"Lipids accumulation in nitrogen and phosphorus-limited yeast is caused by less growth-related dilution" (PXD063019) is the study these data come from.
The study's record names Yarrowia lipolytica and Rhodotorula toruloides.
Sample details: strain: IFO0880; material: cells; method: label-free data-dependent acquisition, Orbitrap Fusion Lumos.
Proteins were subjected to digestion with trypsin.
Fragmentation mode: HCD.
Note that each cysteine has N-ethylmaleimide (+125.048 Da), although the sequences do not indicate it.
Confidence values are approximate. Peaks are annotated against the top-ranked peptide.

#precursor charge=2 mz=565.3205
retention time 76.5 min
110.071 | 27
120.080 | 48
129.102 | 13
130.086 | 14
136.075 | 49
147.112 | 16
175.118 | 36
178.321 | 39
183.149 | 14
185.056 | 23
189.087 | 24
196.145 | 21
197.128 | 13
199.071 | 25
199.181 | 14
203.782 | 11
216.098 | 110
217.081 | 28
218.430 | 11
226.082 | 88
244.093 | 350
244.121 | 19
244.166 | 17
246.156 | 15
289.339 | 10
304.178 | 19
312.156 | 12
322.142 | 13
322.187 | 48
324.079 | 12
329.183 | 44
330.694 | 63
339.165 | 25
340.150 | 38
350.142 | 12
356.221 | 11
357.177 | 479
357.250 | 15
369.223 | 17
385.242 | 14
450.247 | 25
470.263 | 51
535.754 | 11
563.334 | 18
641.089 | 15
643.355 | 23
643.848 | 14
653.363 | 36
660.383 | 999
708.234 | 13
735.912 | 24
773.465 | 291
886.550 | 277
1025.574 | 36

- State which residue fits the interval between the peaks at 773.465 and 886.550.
  A difference of 113.085 is observed; it matches leucine or isoleucine (L/I), residue mass 113.084.

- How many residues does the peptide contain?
  It has 9 residues.

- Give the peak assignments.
  * 175.118 = y1 +R
* 450.247 = y3 +FQ
* 563.334 = y4 +L
* 660.383 = y5 +P
* 330.694 = y5(2+)
* 773.465 = y6 +L
* 886.550 = y7 +L
* 244.093 = b2 +NE
* 357.177 = b3 +L
* 470.263 = b4 +L
* 643.355 = y5-17
* 226.082 = b2-18
* 339.165 = b3-18
* 340.150 = b3-17
* 216.098 = a2
* 329.183 = a3
* 120.080 = immonium F

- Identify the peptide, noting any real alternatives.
  - NELLPLFQR (98%)

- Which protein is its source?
  Ribosomal protein (AAT19DRAFT_14200, A0A2T0AAZ1, Rhodotorula toruloides), residues 411 to 419 (shared; other genes: 2).

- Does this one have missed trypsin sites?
  No missed cleavages.

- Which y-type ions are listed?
  y1, y3, y4, y5, y6 and y7.

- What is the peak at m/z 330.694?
  It is y5(2+) at m/z 330.694: the last 5 residues (PLFQR), charge 2+.